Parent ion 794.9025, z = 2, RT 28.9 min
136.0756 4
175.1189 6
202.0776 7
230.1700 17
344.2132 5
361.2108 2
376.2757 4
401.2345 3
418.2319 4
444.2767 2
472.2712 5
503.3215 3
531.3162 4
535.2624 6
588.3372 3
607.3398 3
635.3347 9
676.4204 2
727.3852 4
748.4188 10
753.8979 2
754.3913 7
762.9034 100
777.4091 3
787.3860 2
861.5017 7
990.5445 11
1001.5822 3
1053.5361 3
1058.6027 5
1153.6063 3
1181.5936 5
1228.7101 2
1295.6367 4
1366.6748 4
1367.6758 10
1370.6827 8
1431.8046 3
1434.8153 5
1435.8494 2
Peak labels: 175.1189 (y1 +R); 344.2132 (b1 +[TMT6plex]-N); 401.2345 (b2 +G); 472.2712 (b3 +A); 635.3347 (b4 +Y); 748.4188 (b5 +L); 861.5017 (b6 +L); 990.5445 (b7 +E); 1153.6063 (b8 +Y); 535.2624 (y4-CH4SO); 1053.5361 (y8-CH4SO); 1181.5936 (y10-CH4SO); 444.2767 (a3); 607.3398 (a4); 762.9034 (prec-CH4SO 2+); 136.0756 (Y immonium); 230.1700 (intact tag)
Proposed peptides:
1. [TMT6plex]-NGAYLLEYNM[Oxidation]R, very high, 99%
Monoisotopic mass: 1587.7918 Da
Protein match: Phosphoribosylamine--glycine ligase (purD, A0A4U8VSZ9)
Protein positions: 275-285
Precursor neutral mass: 1587.790 Da

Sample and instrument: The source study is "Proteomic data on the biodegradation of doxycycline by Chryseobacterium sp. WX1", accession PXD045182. The sample was prepared from Chryseobacterium sp. P567. Conditions of this sample: strain: WX1; material: cells; time: 24 h; medium: doxycycline degradation medium. Proteins were digested with trypsin. Precursors were fragmented using HCD; instrument: Orbitrap Exploris 480.